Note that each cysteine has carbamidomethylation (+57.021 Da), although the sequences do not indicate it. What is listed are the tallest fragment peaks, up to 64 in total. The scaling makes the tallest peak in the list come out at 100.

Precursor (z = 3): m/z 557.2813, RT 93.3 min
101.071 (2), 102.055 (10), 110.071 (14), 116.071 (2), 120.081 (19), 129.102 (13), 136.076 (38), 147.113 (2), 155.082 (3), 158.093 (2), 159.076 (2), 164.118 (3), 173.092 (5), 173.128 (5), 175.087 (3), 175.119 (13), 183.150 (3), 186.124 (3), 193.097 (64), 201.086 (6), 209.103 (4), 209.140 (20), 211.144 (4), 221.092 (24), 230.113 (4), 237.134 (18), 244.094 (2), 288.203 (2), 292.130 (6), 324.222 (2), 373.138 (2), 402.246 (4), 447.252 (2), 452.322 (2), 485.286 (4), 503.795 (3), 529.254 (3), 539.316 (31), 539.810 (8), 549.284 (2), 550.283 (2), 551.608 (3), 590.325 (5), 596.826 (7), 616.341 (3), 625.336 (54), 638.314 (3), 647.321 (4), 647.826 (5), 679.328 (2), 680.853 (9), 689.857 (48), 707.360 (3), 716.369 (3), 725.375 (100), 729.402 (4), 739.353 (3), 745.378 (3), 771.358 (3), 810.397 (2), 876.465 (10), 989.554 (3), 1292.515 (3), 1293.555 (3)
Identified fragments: 175.12 y1+ +R | 288.20 y2+ +L | 590.33 y6+ | 447.25 y8++ +FR | 503.80 y9++ +I | 539.32 y10++ +A | 596.83 y11++ +D | 625.34 y12++ +G | 689.86 y13++ +E | 725.38 y14++ +A | 221.09 b2+ +GY | 292.13 b3+ +A | 158.09 y1-NH3+ | 485.29 y5-H2O+ | 729.40 y7-NH3+ | 876.47 y8-NH3+ | 989.55 y9-NH3+ | 680.85 y13-H2O++ | 716.37 y14-H2O++ | 739.35 b15-H2O++ | 193.10 a2+ | 551.61 precursor-NH3+++ | 159.08 SA internal | 173.09 AE-CO internal | 201.09 AE internal | 244.09 GDA internal | 373.14 AEGD internal | 102.06 immonium E | 120.08 immonium F | 136.08 immonium Y
Matches: {"GYAEGDAIFRSSAGLR": "secure"}
PTMs: none
Formula: C72H112N22O24
Theoretical neutral mass: 1668.8220 Da
Precursor error: +0.1 ppm
Matched intensity: 75%
Observed mass: 1668.822 Da
Stretches of unproven order: G1-Y2, F9-R10, S11-G14

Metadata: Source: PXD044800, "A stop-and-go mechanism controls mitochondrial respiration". The sample analysed here came from Saccharomyces cerevisiae. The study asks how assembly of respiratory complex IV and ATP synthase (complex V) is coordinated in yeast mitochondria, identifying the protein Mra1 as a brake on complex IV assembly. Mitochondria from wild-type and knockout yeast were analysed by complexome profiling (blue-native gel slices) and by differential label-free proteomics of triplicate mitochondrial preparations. Protein digestion was performed with trypsin. Source instrument: Orbitrap Exploris 480.